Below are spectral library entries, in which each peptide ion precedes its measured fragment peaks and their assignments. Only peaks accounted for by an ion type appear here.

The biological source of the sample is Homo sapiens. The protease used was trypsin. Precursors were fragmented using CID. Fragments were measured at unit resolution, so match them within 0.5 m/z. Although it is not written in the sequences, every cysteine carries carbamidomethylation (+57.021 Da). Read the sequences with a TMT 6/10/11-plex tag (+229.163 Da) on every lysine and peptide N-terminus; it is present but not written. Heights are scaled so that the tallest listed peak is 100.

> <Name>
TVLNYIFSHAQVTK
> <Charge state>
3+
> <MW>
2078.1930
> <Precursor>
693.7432
Product m/z,Relative [%],Annotation
752.62,100,b11++
775.46,83,y5
477.38,82,y2
644.02,76,b9-H2O++
652.99,73,b9++
802.20,67,b12++
704.38,57,y4
576.35,55,y3
933.56,38,b6
820.44,34,b5
1167.73,33,b8
1080.64,30,b7
573.89,26,y8++
457.04,23,y6++
679.48,23,b10-H2O++
376.34,21,y1
843.55,19,b13-H2O++
705.46,18,y4 isotope
1168.81,18,b8 isotope
657.36,17,b4
776.48,17,y5 isotope
467.46,16,b6++
1149.68,14,b8-H2O
912.54,13,y6
1081.71,12,b7 isotope
934.57,12,b6 isotope
500.52,12,y7++
410.92,11,b5++
852.61,10,b13++
577.42,10,y3 isotope
686.41,10,y4-H2O
821.58,9,b5 isotope
999.48,8,y7
478.43,8,y2 isotope
1150.71,7,b8-H2O isotope
658.30,6,b4 isotope
825.55,6,y12++
1146.62,5,y8
541.01,5,b7++
1000.59,5,y7 isotope
913.54,4,y6 isotope
543.36,4,b3
END
Confidence in the match: 99%